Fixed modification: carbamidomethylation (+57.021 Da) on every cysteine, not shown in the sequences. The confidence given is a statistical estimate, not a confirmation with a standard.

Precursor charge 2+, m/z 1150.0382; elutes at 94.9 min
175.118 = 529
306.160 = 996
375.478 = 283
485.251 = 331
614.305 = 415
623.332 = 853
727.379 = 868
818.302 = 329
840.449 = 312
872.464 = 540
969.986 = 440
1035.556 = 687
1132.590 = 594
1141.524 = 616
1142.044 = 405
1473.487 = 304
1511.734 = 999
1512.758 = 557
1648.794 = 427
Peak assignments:
| m/z | ion |
|---|---|
| 175.118 | y1 +R |
| 485.251 | y3 +YF |
| 614.305 | y4 +E |
| 727.379 | y5 +I |
| 840.449 | y6 +L |
| 1511.734 | y12 |
| 1648.794 | y13 +H |
| 1141.524 | precursor-NH3++ |
Call: TNYNSAHDQNSNLLIEYFR (high)
Monoisotopic mass: 2298.0665 Da
Error: -2.0 ppm
Explained intensity: 43%
Bond coverage: 7 of 18
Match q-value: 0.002
From protein: Protein-glutamine gamma-glutamyltransferase 2 (TGM2, P21980)
Position in protein: 299-317
Organism: Homo sapiens
Order not shown by the fragments: T1-A6, D8-L13, Y17-F18

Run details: The specimen is from Homo sapiens. Sample details: material: retinal pigment epithelium, organelle-enriched fraction; clinical group: early AMD (Minnesota Grading System stage 2). Digestion protease: trypsin. What were the spectra measured on? Orbitrap Fusion Lumos.